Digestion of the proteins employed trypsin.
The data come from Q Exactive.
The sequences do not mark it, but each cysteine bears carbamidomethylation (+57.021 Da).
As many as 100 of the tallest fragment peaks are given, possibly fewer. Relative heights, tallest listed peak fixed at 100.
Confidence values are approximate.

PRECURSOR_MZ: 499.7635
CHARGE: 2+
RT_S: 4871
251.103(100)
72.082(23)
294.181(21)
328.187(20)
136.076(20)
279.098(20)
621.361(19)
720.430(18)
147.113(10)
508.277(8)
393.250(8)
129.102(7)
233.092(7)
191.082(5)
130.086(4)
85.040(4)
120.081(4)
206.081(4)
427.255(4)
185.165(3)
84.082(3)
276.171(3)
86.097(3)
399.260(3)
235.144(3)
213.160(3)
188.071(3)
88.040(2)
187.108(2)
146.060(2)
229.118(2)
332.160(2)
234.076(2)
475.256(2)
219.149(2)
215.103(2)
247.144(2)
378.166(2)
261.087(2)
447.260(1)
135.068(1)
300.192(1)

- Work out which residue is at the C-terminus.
  Lysine (K)

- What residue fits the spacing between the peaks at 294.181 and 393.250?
  The interval measures 99.069 and matches valine (V), residue mass 99.068.

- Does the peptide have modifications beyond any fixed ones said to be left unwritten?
  No reportable modification.

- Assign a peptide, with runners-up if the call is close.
  DYVLDVFK
Certainty: 0.99
Could also be: -

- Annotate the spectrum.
  147.113 is y1, 294.181 is y2, 393.250 is y3, 508.277 is y4, 621.361 is y5, 720.430 is y6, 279.098 is b2, 378.166 is b3, 129.102 is y1-H2O, 130.086 is y1-NH3, 276.171 is y2-H2O, 261.087 is b2-H2O, 88.040 is a1, 251.103 is a2, 185.165 is internal-VL-CO, 187.108 is internal-DV-CO, 213.160 is internal-VL, 215.103 is internal-DV, 219.149 is internal-VF-CO, 229.118 is internal-LD, 247.144 is internal-VF, 328.187 is internal-VLD, 427.255 is internal-VLDV, 475.256 is internal-LDVF, 72.082 is imm. V, 84.082 is imm. K-NH3, 86.097 is imm. L/I, 120.081 is imm. F, 136.076 is imm. Y

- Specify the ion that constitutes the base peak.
  m/z 251.103, ion a2, the first 2 residues (DY), charge 1+, minus CO.

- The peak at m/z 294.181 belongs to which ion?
  For m/z 294.181, the assignment is y2: the last 2 residues (FK), charge 1+.

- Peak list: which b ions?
  b2 and b3.